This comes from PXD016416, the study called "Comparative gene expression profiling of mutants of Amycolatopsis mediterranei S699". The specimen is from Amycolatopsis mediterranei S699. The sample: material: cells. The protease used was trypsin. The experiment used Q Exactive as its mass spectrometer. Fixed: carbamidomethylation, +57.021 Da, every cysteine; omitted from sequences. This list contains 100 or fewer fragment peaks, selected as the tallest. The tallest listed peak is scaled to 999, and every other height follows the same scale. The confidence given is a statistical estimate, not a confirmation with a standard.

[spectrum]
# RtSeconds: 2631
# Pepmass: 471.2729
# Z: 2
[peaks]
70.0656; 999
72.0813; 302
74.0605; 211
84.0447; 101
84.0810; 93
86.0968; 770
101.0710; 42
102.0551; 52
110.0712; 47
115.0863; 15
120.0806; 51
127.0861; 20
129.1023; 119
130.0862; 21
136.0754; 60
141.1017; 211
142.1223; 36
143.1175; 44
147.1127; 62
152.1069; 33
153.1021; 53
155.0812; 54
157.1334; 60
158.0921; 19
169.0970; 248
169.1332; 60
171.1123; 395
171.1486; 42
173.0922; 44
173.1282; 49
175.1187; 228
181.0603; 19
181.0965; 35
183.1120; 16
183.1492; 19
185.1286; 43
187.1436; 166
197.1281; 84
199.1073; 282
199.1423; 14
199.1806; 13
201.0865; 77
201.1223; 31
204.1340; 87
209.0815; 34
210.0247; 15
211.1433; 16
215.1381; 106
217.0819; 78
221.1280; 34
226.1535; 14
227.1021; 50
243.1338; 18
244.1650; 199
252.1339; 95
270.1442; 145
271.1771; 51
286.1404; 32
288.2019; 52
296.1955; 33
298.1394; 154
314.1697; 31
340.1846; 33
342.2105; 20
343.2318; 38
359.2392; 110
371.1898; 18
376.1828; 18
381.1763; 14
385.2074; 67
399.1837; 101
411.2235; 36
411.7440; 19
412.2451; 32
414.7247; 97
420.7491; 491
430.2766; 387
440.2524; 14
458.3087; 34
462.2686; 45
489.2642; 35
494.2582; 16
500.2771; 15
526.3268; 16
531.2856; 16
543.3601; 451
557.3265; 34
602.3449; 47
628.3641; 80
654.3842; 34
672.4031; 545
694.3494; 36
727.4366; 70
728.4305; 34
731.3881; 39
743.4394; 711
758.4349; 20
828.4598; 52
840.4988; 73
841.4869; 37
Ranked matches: {"TPAELAALR": 0.99}
PTMs: none
Monoisotopic mass: 940.5342 Da
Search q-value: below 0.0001
Organism: Amycolatopsis mediterranei
Residues whose order the peaks leave open: none
Annotated peaks: 70.0656 -> imm. P | 74.0605 -> a1 | 84.0447 -> imm. E-H2O | 86.0968 -> imm. L/I | 102.0551 -> imm. E | 141.1017 -> int(PA-CO) | 157.1334 -> int(LA-CO) | 158.0921 -> y1-NH3 | 169.0970 -> int(PA) | 171.1123 -> a2 | 173.0922 -> int(AE-CO) | 175.1187 -> y1 | 181.0965 -> b2-H2O | 185.1286 -> int(LA) | 199.1073 -> b2 | 201.0865 -> int(AE) | 215.1381 -> int(EL-CO) | 243.1338 -> int(EL) | 252.1339 -> b3-H2O | 270.1442 -> b3 | 271.1771 -> y2-NH3 | 288.2019 -> y2 | 298.1394 -> int(PAE) | 314.1697 -> int(AEL) | 342.2105 -> y3-NH3 | 359.2392 -> y3 | 371.1898 -> a4 | 381.1763 -> b4-H2O | 385.2074 -> int(AELA) | 399.1837 -> b4 | 411.2235 -> int(PAEL) | 411.7440 -> y8-H2O++ | 420.7491 -> y8++ | 430.2766 -> y4 | 462.2686 -> prec-H2O++ | 494.2582 -> b5-H2O | 543.3601 -> y5 | 672.4031 -> y6 | 743.4394 -> y7 | 840.4988 -> y8